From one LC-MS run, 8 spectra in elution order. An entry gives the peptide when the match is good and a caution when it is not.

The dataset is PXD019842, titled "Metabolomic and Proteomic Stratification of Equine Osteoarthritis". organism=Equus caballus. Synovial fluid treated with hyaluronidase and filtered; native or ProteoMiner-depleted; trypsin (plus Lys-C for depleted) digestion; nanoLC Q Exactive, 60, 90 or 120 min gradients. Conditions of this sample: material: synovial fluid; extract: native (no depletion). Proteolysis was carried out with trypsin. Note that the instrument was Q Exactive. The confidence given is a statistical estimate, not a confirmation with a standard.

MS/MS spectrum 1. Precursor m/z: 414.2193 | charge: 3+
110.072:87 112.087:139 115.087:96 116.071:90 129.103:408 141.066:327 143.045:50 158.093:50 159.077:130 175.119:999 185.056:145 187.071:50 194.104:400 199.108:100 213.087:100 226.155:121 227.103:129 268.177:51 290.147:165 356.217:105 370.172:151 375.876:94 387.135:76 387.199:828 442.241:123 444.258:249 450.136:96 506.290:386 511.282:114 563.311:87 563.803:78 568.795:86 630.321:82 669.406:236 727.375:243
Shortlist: {"DNKRPSGVPDR": "99%"}
Error: +3.3 ppm
From protein: Immmunoglobulin lambda light chain variable region (IGL, A0A0A1E998)
Location: 70-80
Annotated peaks:
m/z 175.12: y(1)+
m/z 387.20: y(3)+
m/z 194.10: y(3)++
m/z 506.29: y(9)++
m/z 727.38: y(7)+
m/z 290.15: y(2)+
m/z 370.17: y(3)-NH3+
m/z 112.09: immonium R-NH3
m/z 442.24: y(8)++
m/z 213.09: int(PD)
m/z 375.88: y(10)+++
m/z 563.31: y(10)++
m/z 630.32: y(6)+
m/z 158.09: y(1)-NH3+

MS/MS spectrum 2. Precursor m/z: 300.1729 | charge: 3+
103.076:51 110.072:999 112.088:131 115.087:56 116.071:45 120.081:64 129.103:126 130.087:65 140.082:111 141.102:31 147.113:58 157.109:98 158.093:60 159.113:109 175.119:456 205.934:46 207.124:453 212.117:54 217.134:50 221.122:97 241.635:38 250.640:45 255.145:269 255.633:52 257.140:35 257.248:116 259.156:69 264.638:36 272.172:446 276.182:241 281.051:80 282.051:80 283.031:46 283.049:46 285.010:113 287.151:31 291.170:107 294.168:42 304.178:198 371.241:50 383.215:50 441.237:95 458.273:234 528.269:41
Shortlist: {"RFHSVPR": "99%"}
Error: +3.9 ppm
From protein: Extracellular matrix protein 1 (ECM1, F6QYS3)
Location: 339-345
Annotated peaks:
m/z 110.07: immonium H
m/z 175.12: y(1)+
m/z 272.17: y(2)+
m/z 255.15: y(2)-NH3+
m/z 276.18: a(2)+
m/z 458.27: y(4)+
m/z 304.18: b(2)+
m/z 112.09: immonium R-NH3
m/z 157.11: y(1)-H2O+
m/z 221.12: b(3)++
m/z 441.24: b(3)+
m/z 120.08: immonium F
m/z 158.09: y(1)-NH3+
m/z 212.12: b(3)-H2O++
m/z 255.63: b(4)-H2O++
m/z 371.24: y(3)+
m/z 294.17: precursor-H2O+++
m/z 528.27: b(4)+
m/z 264.64: b(4)++
m/z 287.15: b(2)-NH3+

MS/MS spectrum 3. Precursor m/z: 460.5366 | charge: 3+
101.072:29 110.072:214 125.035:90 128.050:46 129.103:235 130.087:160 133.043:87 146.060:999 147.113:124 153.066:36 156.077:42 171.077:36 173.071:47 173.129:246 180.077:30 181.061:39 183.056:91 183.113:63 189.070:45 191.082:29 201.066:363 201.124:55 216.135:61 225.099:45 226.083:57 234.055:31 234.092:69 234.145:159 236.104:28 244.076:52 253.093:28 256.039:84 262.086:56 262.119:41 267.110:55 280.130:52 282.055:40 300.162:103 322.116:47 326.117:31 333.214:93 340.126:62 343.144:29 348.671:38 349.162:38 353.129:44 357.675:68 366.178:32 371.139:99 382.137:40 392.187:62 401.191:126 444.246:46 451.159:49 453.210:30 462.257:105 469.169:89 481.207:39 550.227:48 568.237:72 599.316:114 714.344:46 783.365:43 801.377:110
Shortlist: no reliable match

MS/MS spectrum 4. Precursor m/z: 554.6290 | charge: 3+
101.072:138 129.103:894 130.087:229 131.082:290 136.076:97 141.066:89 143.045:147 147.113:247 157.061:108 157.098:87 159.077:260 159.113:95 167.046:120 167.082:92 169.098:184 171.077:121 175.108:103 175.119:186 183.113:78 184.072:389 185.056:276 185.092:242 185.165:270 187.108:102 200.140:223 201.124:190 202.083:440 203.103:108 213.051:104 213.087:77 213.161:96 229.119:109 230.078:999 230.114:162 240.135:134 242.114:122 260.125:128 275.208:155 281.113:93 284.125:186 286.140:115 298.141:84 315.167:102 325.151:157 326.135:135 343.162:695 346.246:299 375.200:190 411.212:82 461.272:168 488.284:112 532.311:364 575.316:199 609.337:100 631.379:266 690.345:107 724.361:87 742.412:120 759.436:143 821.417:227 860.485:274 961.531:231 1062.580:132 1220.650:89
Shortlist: {"NDLVSATTTQVADAKK": "99%"}
Error: +1.2 ppm
From protein: Inter-alpha-trypsin inhibitor heavy chain 2 (ITIH2, F7DAF6)
Location: 360-375
Annotated peaks:
m/z 230.08: b(2)+
m/z 129.10: y(1)-H2O+
m/z 343.16: b(3)+
m/z 202.08: a(2)+
m/z 532.31: y(5)+
m/z 346.25: y(3)+
m/z 131.08: int(SA-CO)
m/z 860.49: y(8)+
m/z 185.17: int(LV-CO)
m/z 631.38: y(6)+
m/z 159.08: int(SA)
m/z 147.11: y(1)+
m/z 185.09: int(TT-H2O)
m/z 961.53: y(9)+
m/z 130.09: y(1)-NH3+
m/z 200.14: int(AK)
m/z 201.12: int(DL-CO)
m/z 169.10: int(VS-H2O)
m/z 461.27: y(4)+
m/z 230.11: int(TQ)
m/z 325.15: b(3)-H2O+
m/z 275.21: y(2)+
m/z 759.44: y(7)+
m/z 101.07: immonium Q
m/z 326.14: b(3)-NH3+
m/z 1062.58: y(10)+
m/z 260.13: int(SAT)
m/z 242.11: int(SAT-H2O)
m/z 742.41: y(7)-NH3+
m/z 286.14: int(VAD)
m/z 229.12: int(DL)
m/z 203.10: int(TT)
m/z 213.05: b(2)-NH3+
m/z 175.11: int(TT-CO)
m/z 315.17: a(3)+
m/z 187.11: int(VS)
m/z 213.16: int(LV)
m/z 159.11: int(VS-CO)
m/z 141.07: int(SA-H2O)
m/z 1220.65: y(12)+

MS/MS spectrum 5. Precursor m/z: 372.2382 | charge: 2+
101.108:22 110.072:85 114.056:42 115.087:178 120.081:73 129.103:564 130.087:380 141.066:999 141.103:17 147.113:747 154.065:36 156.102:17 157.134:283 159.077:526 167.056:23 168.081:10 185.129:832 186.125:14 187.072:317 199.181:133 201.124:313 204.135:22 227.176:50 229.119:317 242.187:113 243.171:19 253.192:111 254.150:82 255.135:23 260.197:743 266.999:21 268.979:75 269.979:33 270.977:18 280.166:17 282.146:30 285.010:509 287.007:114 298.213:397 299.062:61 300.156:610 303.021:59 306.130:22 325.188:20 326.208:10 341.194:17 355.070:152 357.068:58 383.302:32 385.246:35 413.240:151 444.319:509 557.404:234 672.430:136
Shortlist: {"ADIALLK": "80%"}
Annotated peaks:
m/z 185.13: int(IA)
m/z 147.11: y(1)+
m/z 260.20: y(2)+
m/z 300.16: b(3)+
m/z 129.10: y(1)-H2O+
m/z 159.08: a(2)+
m/z 444.32: y(4)+
m/z 298.21: int(IAL)
m/z 130.09: y(1)-NH3+
m/z 187.07: b(2)+
m/z 229.12: int(DI)
m/z 201.12: int(DI-CO)
m/z 157.13: int(IA-CO)
m/z 557.40: y(5)+
m/z 413.24: int(DIAL)
m/z 672.43: y(6)+
m/z 199.18: int(LL-CO)
m/z 242.19: y(2)-H2O+
m/z 227.18: int(LL)
m/z 282.15: b(3)-H2O+
m/z 101.11: immonium K
m/z 243.17: y(2)-NH3+

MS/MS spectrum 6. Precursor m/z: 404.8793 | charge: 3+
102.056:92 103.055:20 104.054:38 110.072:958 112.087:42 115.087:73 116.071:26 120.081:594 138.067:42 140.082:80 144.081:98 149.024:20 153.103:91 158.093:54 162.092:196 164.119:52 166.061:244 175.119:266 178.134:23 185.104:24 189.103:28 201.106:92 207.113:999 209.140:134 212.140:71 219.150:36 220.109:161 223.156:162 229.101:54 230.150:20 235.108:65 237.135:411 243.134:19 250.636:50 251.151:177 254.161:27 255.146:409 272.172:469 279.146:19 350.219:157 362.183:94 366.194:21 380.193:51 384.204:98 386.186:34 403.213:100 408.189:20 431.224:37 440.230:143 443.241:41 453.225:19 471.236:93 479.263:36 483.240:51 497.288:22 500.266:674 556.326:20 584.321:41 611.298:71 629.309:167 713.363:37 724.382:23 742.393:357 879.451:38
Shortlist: {"SFVHLEPMPR": "99%"}
Error: +3.3 ppm
From protein: Alpha-2-macroglobulin (A2M, F6RI47)
Location: 457-466
Annotated peaks:
m/z 207.11: a(2)+
m/z 110.07: immonium H
m/z 500.27: y(4)+
m/z 120.08: immonium F
m/z 272.17: y(2)+
m/z 237.14: int(VH)
m/z 255.15: y(2)-NH3+
m/z 742.39: y(6)+
m/z 175.12: y(1)+
m/z 251.15: int(HL)
m/z 629.31: y(5)+
m/z 223.16: int(HL-CO)
m/z 350.22: int(VHL)
m/z 440.23: y(7)++
m/z 209.14: int(VH-CO)
m/z 403.21: y(3)+
m/z 384.20: int(FVH)
m/z 362.18: int(HLE-H2O)
m/z 471.24: b(4)+
m/z 102.06: immonium E
m/z 201.11: int(PM-CO)
m/z 611.30: y(5)-H2O+
m/z 235.11: b(2)+
m/z 229.10: int(PM)
m/z 158.09: y(1)-NH3+
m/z 380.19: int(HLE)
m/z 483.24: y(4)-NH3+
m/z 250.64: y(4)++
m/z 112.09: immonium R-NH3
m/z 584.32: b(5)+
m/z 443.24: a(4)+
m/z 879.45: y(7)+
m/z 104.05: immonium M
m/z 431.22: y(7)-H2O++
m/z 713.36: b(6)+
m/z 479.26: int(VHLE)
m/z 386.19: y(3)-NH3+
m/z 254.16: y(2)-H2O+
m/z 724.38: y(6)-H2O+
m/z 497.29: int(FVHL)
m/z 556.33: a(5)+
m/z 243.13: int(LE)
m/z 453.23: b(4)-H2O+

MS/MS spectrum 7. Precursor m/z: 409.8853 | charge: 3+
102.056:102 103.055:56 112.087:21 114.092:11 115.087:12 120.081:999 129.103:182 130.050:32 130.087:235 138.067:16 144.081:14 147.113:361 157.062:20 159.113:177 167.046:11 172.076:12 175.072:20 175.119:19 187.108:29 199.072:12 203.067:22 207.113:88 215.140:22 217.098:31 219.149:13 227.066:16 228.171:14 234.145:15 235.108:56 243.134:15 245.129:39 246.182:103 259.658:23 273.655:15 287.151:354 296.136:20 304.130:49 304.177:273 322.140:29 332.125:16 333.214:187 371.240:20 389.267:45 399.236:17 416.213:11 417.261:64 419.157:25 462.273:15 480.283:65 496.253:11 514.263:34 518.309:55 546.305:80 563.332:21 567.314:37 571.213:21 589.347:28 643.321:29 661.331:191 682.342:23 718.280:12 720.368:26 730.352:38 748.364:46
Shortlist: {"FRIEDSFSVK": "99%"}
Error: +3.7 ppm
Annotated peaks:
m/z 120.08: immonium F
m/z 147.11: y(1)+
m/z 287.15: b(2)-NH3+
m/z 304.18: b(2)+
m/z 130.09: y(1)-NH3+
m/z 661.33: b(5)+
m/z 333.21: y(3)+
m/z 129.10: y(1)-H2O+
m/z 159.11: int(SV-CO)
m/z 246.18: y(2)+
m/z 102.06: immonium E
m/z 207.11: int(SF-CO)
m/z 546.31: b(4)+
m/z 480.28: y(4)+
m/z 417.26: b(3)+
m/z 235.11: int(SF)
m/z 518.31: a(4)+
m/z 304.13: int(SFS-H2O)
m/z 748.36: b(6)+
m/z 389.27: a(3)+
m/z 730.35: b(6)-H2O+
m/z 567.31: y(5)+
m/z 514.26: int(RIED)
m/z 217.10: int(SF-H2O)
m/z 187.11: int(SV)
m/z 643.32: b(5)-H2O+
m/z 322.14: int(SFS)
m/z 720.37: a(6)+
m/z 682.34: y(6)+
m/z 203.07: int(DS)
m/z 215.14: int(IE-CO)
m/z 112.09: immonium R-NH3
m/z 175.07: int(DS-CO)
m/z 399.24: int(RIE)
m/z 243.13: int(IE)
m/z 273.66: b(4)++
m/z 462.27: y(4)-H2O+
m/z 144.08: b(2)-NH3++
m/z 228.17: y(2)-H2O+

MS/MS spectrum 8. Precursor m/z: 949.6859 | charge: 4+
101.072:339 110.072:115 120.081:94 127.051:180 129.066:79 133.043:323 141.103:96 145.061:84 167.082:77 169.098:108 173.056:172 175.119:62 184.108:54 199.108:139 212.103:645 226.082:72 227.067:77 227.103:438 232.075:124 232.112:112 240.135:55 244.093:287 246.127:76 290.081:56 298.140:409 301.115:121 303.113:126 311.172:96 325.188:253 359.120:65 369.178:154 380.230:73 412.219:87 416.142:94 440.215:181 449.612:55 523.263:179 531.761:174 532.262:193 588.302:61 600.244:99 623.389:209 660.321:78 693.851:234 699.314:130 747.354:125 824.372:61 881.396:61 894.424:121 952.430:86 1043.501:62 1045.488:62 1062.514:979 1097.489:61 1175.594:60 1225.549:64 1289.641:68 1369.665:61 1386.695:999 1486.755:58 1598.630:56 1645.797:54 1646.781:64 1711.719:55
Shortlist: {"GDQDAGAC(cam)EVNHLAC(cam)LPEAAAC(cam)VPNLPAFSHGGFSR": "90%"}
Error: +4.1 ppm
From protein: Amine oxidase (G6PC1, F7DLT3)
Location: 755-790
Annotated peaks:
m/z 1386.70: y(13)+
m/z 1062.51: y(10)+
m/z 212.10: int(PN)
m/z 227.10: int(PE)
m/z 298.14: int(PEA)
m/z 101.07: immonium Q
m/z 133.04: immonium C(cam)
m/z 244.09: int(DQ)
m/z 325.19: int(PNL)
m/z 693.85: y(13)++
m/z 532.26: y(10)++ isotope
m/z 440.22: int(PEAAA)
m/z 523.26: y(5)+
m/z 531.76: y(10)++
m/z 173.06: b(2)+
m/z 369.18: int(PEAA)
m/z 199.11: int(PE-CO)
m/z 303.11: int(AAC(cam))
m/z 747.35: y(7)+
m/z 232.08: int(AC(cam))
m/z 894.42: y(8)+
m/z 301.12: b(3)+
m/z 110.07: immonium H
m/z 169.10: int(PA)
m/z 600.24: int(PEAAAC(cam))
m/z 141.10: int(PA-CO)
m/z 311.17: int(VPN)
m/z 416.14: b(4)+
m/z 120.08: immonium F
m/z 145.06: a(2)+
m/z 129.07: int(AG)
m/z 660.32: y(6)+
m/z 1289.64: y(12)+
m/z 359.12: int(DQD)
m/z 175.12: y(1)+
m/z 1045.49: y(10)-NH3+
m/z 1369.67: y(13)-NH3+
m/z 588.30: y(11)++
m/z 1175.59: y(11)+
m/z 290.08: int(C(cam)E)
m/z 1598.63: b(15)+
m/z 1711.72: b(16)+
m/z 1645.80: y(15)+
m/z 184.11: int(PN-CO)